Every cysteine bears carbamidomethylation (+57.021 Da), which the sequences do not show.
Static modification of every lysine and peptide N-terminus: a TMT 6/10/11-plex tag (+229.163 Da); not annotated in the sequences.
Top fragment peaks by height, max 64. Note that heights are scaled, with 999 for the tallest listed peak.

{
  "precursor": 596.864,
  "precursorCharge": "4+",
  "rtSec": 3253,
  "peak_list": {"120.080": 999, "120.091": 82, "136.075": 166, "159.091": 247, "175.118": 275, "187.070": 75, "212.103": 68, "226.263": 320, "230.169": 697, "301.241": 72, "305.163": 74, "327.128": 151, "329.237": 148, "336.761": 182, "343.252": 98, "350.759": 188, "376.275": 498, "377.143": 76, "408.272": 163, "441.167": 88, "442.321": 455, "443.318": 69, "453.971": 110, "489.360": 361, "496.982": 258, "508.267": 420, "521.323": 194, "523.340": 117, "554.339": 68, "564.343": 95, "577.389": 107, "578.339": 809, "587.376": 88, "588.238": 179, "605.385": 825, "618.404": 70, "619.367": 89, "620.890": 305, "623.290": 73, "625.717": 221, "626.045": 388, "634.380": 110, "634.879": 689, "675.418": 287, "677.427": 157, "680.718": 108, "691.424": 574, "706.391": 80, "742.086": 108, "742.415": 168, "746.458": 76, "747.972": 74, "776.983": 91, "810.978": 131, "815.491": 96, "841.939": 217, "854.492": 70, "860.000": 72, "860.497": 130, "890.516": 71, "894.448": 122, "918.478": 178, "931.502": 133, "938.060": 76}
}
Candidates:
#1 DIKPENLLLGSAGELK (confidence 0.99)
Molecular formula: C99[13C]12H189N22[15N]3O31
Monoisotopic mass: 2383.4295 Da
Share of listed intensity explained: 35%
Source protein: Aurora kinase A (AURKA, O14965)
Location: 256-271
Taxon: Homo sapiens
Neutral mass: 2383.427 Da
Ion assignments:
m/z 230.169: whole tag
m/z 376.275: y1
m/z 408.272: b3(2+)
m/z 489.360: y2
m/z 521.323: b5(2+)
m/z 578.339: b6(2+)
m/z 618.404: y3
m/z 634.879: b7(2+)
m/z 675.418: y4
m/z 691.424: b8(2+)
m/z 746.458: y5
m/z 747.972: b9(2+)
m/z 810.978: b11-H2O(2+)
m/z 815.491: y6-H2O
m/z 890.516: y7

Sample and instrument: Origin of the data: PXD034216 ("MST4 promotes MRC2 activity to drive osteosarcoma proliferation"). The specimen is from Homo sapiens. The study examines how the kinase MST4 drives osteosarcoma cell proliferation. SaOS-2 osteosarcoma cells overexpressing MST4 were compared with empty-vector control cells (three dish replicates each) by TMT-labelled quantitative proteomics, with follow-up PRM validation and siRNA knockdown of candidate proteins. The sample: strain: SaOS-2; material: osteosarcoma cells; tmt mix: MST4 overexpression and empty vector control, three replicates each. The sample was digested using trypsin. Instrument and fragmentation method: Orbitrap Fusion, HCD.